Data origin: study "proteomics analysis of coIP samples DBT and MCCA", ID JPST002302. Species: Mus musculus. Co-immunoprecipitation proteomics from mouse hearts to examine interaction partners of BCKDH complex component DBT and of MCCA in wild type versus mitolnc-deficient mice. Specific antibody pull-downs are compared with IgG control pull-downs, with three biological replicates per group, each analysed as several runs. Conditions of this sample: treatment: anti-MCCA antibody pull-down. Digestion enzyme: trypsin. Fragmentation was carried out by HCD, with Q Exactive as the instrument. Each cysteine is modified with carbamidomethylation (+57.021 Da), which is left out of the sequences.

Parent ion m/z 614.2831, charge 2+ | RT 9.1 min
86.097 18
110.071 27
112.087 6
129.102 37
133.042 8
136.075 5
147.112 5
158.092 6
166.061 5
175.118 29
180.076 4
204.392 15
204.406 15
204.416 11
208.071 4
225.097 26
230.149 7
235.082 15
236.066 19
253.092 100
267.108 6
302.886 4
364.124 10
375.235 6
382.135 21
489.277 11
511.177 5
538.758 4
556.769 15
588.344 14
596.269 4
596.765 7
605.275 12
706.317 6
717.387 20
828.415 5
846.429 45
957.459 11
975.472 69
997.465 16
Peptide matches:
- N(+0.98)HEEEVNSLR - 0.99
Elemental formula: C49H78N16O21 | Monoisotopic mass: 1226.5527 Da | Share of listed intensity explained: 76% | Protein's organism: Mus musculus
Annotation: 175.118 = y1 +R | 375.235 = y3 +SL | 489.277 = y4 +N | 588.344 = y5 +V | 717.387 = y6 +E | 846.429 = y7 +E | 975.472 = y8 +E | 556.769 = y9^2 +H | 253.092 = b2 +N(+0.98)H | 382.135 = b3 +E | 511.177 = b4 +E | 158.092 = y1-NH3 | 828.415 = y7-H2O | 957.459 = y8-H2O | 235.082 = b2-H2O | 236.066 = b2-NH3 | 364.124 = b3-H2O | 225.097 = a2 | 605.275 = parent-H2O^2 | 267.108 = internal HE | 86.097 = immonium L/I | 110.071 = immonium H | 112.087 = immonium R-NH3